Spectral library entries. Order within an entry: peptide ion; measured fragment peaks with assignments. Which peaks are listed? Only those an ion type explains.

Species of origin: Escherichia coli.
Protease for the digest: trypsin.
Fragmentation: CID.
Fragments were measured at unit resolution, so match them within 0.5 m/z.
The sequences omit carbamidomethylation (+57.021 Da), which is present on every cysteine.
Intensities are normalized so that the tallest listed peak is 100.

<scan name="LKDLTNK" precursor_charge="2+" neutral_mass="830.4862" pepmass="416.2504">
<x>129.11 147.08 225.11 242.11 261.12 357.14 359.78 407.11 470.23 475.20 590.19 591.17 685.22 686.25 718.28 719.25</x>
<y>21 3 3 14 8 6 23 32 3 12 100 23 6 4 6 2</y>
<ion>"y1-H2O" "y1" "b2-NH3" "b2" "y2" "b3" "y6++" "prec-H2O++" "b4" "y4" "y5" "y5 M+1" "b6" "b6 M+1" "y6" "y6 M+1"</ion>
</scan>
ID confidence: 99%

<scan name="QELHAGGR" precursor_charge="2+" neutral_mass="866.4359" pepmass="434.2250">
<x>425.15</x>
<y>100</y>
<ion>"prec-H2O++"</ion>
</scan>
ID confidence: 98%

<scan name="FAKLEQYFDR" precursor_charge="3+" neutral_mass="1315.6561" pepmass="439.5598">
<x>175.10 191.11 219.15 290.08 300.85 347.04 359.23 364.72 433.89 549.88 585.39 600.19 601.18 717.23 718.30</x>
<y>27 15 21 17 18 15 49 14 100 100 79 79 25 23 13</y>
<ion>"y1" "a2" "b2" "y2" "y4++" "b3" "b6++" "y5++" "prec-H2O+++" "y8++" "y9++" "y4" "y4 M+1" "b6" "b6 M+1"</ion>
</scan>
ID confidence: 99%

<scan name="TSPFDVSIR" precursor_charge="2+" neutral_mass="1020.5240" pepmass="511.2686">
<x>189.06 357.00 417.34 502.06 833.31 834.34</x>
<y>3 5 100 13 14 4</y>
<ion>"b2" "y3-H2O" "y7++" "prec-H2O++" "y7" "y7 M+1"</ion>
</scan>
ID confidence: 98%